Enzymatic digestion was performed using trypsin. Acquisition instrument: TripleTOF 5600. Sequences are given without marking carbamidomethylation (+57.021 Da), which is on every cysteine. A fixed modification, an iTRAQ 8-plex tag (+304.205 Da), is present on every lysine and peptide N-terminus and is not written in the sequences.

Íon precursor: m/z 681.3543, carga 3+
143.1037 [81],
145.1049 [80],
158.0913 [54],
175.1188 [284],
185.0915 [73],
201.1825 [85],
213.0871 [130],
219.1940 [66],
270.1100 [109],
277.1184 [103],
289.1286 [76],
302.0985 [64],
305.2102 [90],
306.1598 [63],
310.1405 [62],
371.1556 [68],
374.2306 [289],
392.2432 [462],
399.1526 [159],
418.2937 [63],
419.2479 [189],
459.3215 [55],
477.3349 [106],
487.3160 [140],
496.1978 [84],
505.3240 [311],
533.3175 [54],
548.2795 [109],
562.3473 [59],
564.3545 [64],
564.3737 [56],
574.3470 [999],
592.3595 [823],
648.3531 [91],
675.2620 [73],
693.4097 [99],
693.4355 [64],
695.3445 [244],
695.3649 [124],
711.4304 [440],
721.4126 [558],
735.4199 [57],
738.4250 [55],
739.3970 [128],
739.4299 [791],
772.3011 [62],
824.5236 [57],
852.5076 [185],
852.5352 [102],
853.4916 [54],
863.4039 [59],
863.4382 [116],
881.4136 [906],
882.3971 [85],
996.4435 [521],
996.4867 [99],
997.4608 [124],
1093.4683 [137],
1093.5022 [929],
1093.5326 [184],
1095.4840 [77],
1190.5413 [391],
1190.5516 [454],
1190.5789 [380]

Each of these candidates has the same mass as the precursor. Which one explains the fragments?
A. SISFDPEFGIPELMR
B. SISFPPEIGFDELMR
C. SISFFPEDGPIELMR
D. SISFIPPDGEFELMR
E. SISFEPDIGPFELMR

SISFIPPDGEFELMR, labeled D.

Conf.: high
Fragment ions:
| m/z | ion |
|---|---|
| 175.1188 | y1 |
| 306.1598 | y2 |
| 419.2479 | y3 |
| 548.2795 | y4 |
| 695.3445 | y5 |
| 881.4136 | y7 |
| 996.4435 | y8 |
| 1093.5022 | y9 |
| 1190.5516 | y10 |
| 392.2432 | b1 |
| 505.3240 | b2 |
| 592.3595 | b3 |
| 739.4299 | b4 |
| 852.5076 | b5 |
| 158.0913 | y1-NH3 |
| 289.1286 | y2-NH3 |
| 863.4039 | y7-H2O |
| 487.3160 | b2-H2O |
| 574.3470 | b3-H2O |
| 721.4126 | b4-H2O |
| 477.3349 | a2 |
| 564.3737 | a3 |
| 711.4304 | a4 |
| 185.0915 | int(PD-CO) |
| 213.0871 | int(PD) |
| 270.1100 | int(PDG) |
| 277.1184 | int(EF) |
| 302.0985 | int(DGE) |
| 310.1405 | int(PPD) |
| 399.1526 | int(PDGE) |
| 675.2620 | int(PDGEFE) |
| 305.2102 | cleaved tag |